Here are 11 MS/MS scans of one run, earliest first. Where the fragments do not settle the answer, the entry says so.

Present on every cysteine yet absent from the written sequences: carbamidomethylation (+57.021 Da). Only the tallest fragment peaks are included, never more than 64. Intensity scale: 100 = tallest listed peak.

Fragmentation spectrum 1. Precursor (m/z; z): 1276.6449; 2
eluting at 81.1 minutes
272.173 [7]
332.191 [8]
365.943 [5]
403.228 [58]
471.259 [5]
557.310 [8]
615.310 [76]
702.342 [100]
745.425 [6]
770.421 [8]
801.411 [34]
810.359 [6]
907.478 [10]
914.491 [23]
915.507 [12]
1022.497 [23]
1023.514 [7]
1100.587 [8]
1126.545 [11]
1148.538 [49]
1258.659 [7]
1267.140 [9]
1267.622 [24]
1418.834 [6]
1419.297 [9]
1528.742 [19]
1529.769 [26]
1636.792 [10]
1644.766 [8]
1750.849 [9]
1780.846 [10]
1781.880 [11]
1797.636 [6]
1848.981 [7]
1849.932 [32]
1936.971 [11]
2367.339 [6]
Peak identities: y4 = 332.191, y5 +A = 403.228, y7 +PD = 615.310, y8 +S = 702.342, y9 +V = 801.411, y10 +I = 914.491, y12 +SV = 1100.587, y15 +WQN(deam) = 1529.769, y16 +D = 1644.766, y17 +H = 1781.880, y21++ = 1126.545, b4 = 557.310, b6 +NV = 770.421, b7 +H = 907.478, b8 +D = 1022.497, b14 = 1750.849, b15 +V = 1849.932, b16 +S = 1936.971, a2 = 272.173, p-H2O++ = 1267.140, p-NH3++ = 1267.622, KENV internal = 471.259
What it could be:
- WIKENVHDWQN(deam)SVIVSPDAGGAK at M+1 (likely, 70%)
- WIKENVHDWQ(deam)NSVIVSPDAGGAK at M+1 (long shot, 15%)

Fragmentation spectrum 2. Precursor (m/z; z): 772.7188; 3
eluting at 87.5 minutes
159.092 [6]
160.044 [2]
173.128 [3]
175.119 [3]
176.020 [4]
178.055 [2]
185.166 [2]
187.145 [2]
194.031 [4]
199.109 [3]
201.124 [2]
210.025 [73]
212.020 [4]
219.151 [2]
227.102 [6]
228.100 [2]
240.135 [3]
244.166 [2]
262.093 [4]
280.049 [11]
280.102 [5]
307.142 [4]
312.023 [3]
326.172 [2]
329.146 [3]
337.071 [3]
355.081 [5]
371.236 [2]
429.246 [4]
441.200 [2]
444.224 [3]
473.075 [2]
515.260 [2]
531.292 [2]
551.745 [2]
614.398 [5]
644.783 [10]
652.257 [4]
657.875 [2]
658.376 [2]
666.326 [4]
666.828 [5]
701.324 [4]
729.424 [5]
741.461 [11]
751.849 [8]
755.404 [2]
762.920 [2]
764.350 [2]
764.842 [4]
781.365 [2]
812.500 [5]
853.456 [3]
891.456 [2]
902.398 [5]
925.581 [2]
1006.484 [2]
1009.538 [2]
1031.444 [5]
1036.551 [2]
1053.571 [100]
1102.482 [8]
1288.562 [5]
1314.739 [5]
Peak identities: y6 = 741.461, y6++ = 371.236, y7 +A = 812.500, y8 +L = 925.581, y11 +PEY = 1314.739, y11++ = 657.875, b3-H2O = 228.100, b4-H2O = 329.146, y11++ iso1 = 658.376
What it could be:
- SGTTSTFCGTPEYLAPEVLRK at M+2 (toss-up, 60%)
- none of these (toss-up, 40%)

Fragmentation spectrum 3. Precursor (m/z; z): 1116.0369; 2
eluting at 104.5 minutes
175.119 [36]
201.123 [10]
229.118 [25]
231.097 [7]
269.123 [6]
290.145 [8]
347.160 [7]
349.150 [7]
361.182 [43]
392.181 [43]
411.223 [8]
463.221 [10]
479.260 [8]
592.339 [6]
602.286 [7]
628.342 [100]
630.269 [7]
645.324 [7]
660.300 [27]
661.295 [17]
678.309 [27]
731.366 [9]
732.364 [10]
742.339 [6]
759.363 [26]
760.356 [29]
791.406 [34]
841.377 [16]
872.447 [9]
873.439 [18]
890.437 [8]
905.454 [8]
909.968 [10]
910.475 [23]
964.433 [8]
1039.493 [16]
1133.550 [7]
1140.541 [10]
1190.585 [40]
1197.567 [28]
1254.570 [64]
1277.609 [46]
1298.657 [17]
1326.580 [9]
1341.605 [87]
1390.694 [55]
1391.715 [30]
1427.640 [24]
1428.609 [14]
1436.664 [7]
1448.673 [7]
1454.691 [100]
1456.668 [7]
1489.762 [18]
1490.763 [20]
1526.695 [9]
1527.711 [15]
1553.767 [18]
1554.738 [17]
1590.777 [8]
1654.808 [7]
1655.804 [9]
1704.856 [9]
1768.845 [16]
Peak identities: -
What it could be: none found

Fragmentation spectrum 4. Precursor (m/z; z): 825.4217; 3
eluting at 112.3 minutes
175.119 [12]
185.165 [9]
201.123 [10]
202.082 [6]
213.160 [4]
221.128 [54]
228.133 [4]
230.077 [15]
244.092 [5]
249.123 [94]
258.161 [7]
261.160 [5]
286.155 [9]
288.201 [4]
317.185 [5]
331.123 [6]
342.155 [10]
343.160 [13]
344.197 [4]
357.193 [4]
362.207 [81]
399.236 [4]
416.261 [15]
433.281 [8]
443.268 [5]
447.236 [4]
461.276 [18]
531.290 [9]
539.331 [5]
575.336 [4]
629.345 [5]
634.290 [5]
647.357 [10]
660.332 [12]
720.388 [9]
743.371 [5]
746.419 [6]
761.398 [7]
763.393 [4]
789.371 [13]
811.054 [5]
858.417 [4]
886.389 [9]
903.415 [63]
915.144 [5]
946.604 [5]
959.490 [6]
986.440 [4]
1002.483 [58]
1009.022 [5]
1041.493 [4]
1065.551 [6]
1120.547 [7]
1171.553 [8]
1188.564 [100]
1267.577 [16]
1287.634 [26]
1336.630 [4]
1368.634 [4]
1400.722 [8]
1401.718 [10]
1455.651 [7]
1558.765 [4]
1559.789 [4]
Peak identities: y3 +NWK = 447.236, y4 +K = 575.336, y6 +AD = 761.398, y9 +DML = 1120.547, y18++ = 1065.551, b2 +ND = 230.077, b3 +I = 343.160, y6-H2O = 743.371, a2 = 202.082
What it could be:
- NDISNEIKPDLIDMLADKNWK at M+2 (very likely, 85%)
- none of these (long shot, 15%)
PTMs: none
Explained intensity: 8%
Bonds covered: 6 of 20
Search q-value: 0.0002
Order not shown by the fragments: N1-D2, S4-I12, D13-L15, A16-D17, N19-K21

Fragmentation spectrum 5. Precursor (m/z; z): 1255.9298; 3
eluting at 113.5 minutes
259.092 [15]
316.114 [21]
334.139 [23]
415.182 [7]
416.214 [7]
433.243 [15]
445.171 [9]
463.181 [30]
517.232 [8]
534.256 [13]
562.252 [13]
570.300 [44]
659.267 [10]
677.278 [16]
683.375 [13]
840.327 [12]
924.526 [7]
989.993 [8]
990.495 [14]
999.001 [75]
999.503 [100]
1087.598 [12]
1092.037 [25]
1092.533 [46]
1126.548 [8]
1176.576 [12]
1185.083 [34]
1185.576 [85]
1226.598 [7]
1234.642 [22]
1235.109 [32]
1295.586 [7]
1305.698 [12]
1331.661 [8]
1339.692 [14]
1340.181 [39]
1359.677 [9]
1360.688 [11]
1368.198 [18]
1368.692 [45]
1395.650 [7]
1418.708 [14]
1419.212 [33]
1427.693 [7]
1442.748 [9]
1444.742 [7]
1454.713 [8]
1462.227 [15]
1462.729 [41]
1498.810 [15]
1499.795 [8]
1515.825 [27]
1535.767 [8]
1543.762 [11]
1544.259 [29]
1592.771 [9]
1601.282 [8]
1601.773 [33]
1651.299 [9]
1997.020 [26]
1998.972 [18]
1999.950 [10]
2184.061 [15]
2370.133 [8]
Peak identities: y4 = 433.243, y5 +H = 570.300, y6 +I = 683.375, y8 +QL = 924.526, y9 +Y = 1087.598, y10 +F = 1234.642, y11 +A = 1305.698, y12 +H = 1442.748, y18++ = 999.503, y20 +GE = 2184.061, y20++ = 1092.533, y21 +W = 2370.133, y21++ = 1185.576, y22++ +V = 1235.109, y24++ +PI = 1340.181, y25++ +G = 1368.692, y26++ +T = 1419.212, y27++ +S = 1462.729, y28++ +Y = 1544.259, y29++ +D = 1601.773, y30++ +V = 1651.299, b3 +FGE = 334.139, b4 +E = 463.181, b5 +V = 562.252, b6 +D = 677.278, b12 = 1295.586, y4-NH3 = 416.214, y18-H2O++ = 990.495, y21-H2O++ = 1176.576, y22-NH3++ = 1226.598, y24-NH3++ = 1331.661, y25-H2O++ = 1359.677, y28-NH3++ = 1535.767, y29-H2O++ = 1592.771, b4-H2O = 445.171, b6-H2O = 659.267, a5 = 534.256, EE internal = 259.092, GEE internal = 316.114, GEEV internal = 415.182
What it could be:
- FGEEVDYSTGPIVWGEPGTN(deam)GQHAFYQLIHQGTK at M+2 (very likely, 85%)
- FGEEVDYSTGPIVWGEPGTNGQ(deam)HAFYQLIHQGTK at M+2 (long shot, 5%)
PTMs: deamidation on N20
Explained intensity: 69%
Bonds covered: 20 of 33
Order not shown by the fragments: F1-E3, P11-I12, G15-E16, P17-Q22, Q27-L28, Q31-K34

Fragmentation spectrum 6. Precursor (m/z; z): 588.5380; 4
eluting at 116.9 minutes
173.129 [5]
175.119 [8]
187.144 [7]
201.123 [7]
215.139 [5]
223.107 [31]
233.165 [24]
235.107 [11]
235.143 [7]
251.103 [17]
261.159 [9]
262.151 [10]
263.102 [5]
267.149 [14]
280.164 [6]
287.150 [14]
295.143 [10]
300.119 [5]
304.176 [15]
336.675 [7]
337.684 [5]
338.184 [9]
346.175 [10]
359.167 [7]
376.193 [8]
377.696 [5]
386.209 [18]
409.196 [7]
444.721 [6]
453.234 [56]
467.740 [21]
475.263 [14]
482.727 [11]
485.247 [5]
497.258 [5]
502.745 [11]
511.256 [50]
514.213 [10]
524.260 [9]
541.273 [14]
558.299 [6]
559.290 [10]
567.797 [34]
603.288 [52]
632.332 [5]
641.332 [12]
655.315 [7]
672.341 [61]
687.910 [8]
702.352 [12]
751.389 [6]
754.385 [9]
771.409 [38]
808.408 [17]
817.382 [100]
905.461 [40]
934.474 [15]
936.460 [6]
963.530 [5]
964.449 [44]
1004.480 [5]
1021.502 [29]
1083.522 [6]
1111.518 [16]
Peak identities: -
What it could be: unidentified

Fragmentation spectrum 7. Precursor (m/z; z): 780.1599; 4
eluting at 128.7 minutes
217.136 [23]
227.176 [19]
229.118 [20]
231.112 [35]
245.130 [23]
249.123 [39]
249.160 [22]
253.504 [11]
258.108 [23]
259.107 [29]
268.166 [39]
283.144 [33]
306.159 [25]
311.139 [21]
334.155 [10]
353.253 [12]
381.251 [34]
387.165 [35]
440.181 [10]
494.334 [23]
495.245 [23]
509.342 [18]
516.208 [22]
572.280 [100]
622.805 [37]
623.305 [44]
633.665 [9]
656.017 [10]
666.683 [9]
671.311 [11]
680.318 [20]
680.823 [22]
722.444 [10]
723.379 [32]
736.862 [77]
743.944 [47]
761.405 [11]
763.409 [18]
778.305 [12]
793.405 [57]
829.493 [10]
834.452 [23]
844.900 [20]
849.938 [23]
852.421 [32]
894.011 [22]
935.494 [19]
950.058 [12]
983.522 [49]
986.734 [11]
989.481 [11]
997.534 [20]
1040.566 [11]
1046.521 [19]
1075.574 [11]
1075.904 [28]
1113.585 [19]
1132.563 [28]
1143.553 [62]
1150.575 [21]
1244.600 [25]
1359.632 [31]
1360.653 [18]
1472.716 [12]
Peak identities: y6 = 723.379, y7 +E = 852.421, y8 +H = 989.481, y8++ = 495.245, y10 +PG = 1143.553, y10++ = 572.280, y11 +T = 1244.600, y11++ = 622.805, y12 +D = 1359.632, y12++ = 680.318, y13 +I = 1472.716, y13++ = 736.862, y14++ +I = 793.405, y15++ +L = 849.938, y18++ +PGL = 983.522, y18+++ = 656.017, b9 = 1150.575, y12-H2O++ = 671.311, b2-H2O = 259.107, b3-H2O = 387.165, b4-H2O = 516.208, b6-H2O = 778.305, b9-H2O = 1132.563, a2 = 249.123, LL internal = 227.176, DI internal = 229.118, QE internal = 258.108, IPG internal = 268.166, IPGL internal = 381.251, PGLLI internal = 494.334, y11++ iso1 = 623.305, y12++ iso1 = 680.823
What it could be:
- EFQEFDIKIPGLLIIDTPGHESFSNLR at M+2 (very likely, 90%)
PTMs: none
Explained intensity: 63%
Bonds covered: 10 of 26
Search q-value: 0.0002
Order not shown by the fragments: E1-I9, P10-L12, P18-G19, S22-R27

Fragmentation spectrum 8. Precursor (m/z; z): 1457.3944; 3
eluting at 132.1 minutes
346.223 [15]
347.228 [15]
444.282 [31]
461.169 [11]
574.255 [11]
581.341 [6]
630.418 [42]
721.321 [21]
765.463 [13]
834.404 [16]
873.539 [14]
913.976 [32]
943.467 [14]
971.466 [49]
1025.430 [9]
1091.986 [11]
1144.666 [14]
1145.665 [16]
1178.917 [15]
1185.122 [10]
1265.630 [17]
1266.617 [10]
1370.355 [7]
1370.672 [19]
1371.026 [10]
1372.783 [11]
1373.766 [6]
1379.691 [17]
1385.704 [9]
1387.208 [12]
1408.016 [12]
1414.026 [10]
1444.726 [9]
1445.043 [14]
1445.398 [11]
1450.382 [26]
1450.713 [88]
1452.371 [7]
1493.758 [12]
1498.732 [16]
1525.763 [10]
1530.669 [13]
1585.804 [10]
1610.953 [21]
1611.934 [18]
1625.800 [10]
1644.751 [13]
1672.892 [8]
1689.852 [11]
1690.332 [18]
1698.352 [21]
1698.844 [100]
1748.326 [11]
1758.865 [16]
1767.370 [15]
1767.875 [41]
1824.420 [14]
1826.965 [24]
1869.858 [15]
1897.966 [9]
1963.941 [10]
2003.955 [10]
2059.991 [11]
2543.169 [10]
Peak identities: y3 +ISK = 347.228, y4 +P = 444.282, y5 +H = 581.341, y7 +LA = 765.463, y14 = 1493.758, y17 +PHV = 1826.965, y17++ = 913.976, b14 = 1530.669, b3-H2O = 346.223, p-H2O+++ = 1450.713
What it could be:
- HLLSSDEGADYDQVIEIN(deam)LSVLEPHVNGPFTPDLAHPISK at M+2 (toss-up, 45%)
- HLLSSDEGADYDQVIEINLSVLEPHVNGPFTPDLAHPISK at M+3 (long shot, 15%)
- none of these (toss-up, 40%)
The 1 Da shift has two readings: isotope or deamidation.

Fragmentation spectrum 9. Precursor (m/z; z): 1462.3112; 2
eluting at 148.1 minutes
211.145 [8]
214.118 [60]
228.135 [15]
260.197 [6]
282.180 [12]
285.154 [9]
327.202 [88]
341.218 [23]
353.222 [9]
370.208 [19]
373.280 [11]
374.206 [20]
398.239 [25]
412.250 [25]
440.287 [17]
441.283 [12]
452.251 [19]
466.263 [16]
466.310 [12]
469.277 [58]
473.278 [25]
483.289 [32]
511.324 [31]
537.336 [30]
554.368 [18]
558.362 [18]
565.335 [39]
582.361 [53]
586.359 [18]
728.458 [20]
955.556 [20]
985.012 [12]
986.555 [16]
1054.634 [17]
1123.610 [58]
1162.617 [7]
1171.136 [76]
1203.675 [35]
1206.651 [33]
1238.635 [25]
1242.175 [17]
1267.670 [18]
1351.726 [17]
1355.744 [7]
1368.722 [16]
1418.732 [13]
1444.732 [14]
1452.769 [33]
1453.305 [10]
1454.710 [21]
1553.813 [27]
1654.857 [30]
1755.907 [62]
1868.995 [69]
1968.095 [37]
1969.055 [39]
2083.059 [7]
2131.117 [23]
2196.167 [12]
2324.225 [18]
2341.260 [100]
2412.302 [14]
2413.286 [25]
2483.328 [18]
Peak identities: y2 +IK = 260.197, y3 +L = 373.280, y5 +NA = 558.362, y7 +GL = 728.458, y9 +EE = 986.555, y10 +H = 1123.610, y11 +D = 1238.635, y12 +L = 1351.726, y13 +T = 1452.769, y14 +T = 1553.813, y15 +T = 1654.857, y16 +T = 1755.907, y17 +I = 1868.995, y19 +YV = 2131.117, y21 +PL = 2341.260, y21++ = 1171.136, y22 +A = 2412.302, y22++ = 1206.651, y23 +A = 2483.328, y23++ = 1242.175, b2 +VN = 214.118, b3 +L = 327.202, b4 +I = 440.287, b5 +A = 511.324, b6 +A = 582.361, b9 +PLY = 955.556, b10 +V = 1054.634, y21-NH3 = 2324.225, y21-NH3++ = 1162.617, b6-NH3 = 565.335, a6 = 554.368, p-NH3++ = 1453.305, PL internal = 211.145, NL internal = 228.135, APL internal = 282.180, GLN internal = 285.154, NLI internal = 341.218, PLY internal = 374.206, PLYV internal = 473.278, PLYVI internal = 586.359, y22 iso1 = 2413.286
What it could be:
- VNLIAAPLYVITTTTLDHEEGLNALIK at M+1 (near certain, 99%)
PTMs: none
Explained intensity: 71%
Bonds covered: 20 of 26
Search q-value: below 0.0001
Order not shown by the fragments: V1-N2, P7-L8, G21-L22, N23-A24, I26-K27

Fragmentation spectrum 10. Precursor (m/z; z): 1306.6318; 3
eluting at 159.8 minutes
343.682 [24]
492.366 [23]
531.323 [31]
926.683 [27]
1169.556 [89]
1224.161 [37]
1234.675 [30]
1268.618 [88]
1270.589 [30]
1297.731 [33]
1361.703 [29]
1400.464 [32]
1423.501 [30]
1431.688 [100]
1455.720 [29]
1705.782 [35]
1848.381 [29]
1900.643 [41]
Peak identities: y5 = 531.323, y10 = 1169.556, y12 +YV = 1431.688, b10 = 1268.618
What it could be:
- VIQQESYTYRDPITEFLECLYVNFDFDGAQKK at M+1 (toss-up, 60%)
- none of these (toss-up, 40%)

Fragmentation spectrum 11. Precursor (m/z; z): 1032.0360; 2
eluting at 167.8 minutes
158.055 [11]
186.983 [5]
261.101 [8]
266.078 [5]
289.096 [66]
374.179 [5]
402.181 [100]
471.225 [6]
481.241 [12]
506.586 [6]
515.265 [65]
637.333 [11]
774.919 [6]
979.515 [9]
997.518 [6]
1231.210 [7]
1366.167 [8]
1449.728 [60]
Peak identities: y4 = 481.241, y6 +GV = 637.333, y10 = 979.515, y14 = 1449.728, y15++ +V = 774.919, b1 +(carb)-N = 158.055, b2 +M = 289.096, b3 +I = 402.181, b4 +I = 515.265, a2 = 261.101, a3 = 374.179, PEMI internal = 471.225
What it could be:
- (carb)-NMIIVPEMIGSVVGVYNGK (toss-up, 40%)
- none of these (toss-up, 60%)

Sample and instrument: Organism(s): Nematostella vectensis. Digestion of the proteins employed trypsin. These are HCD spectra acquired on Q Exactive.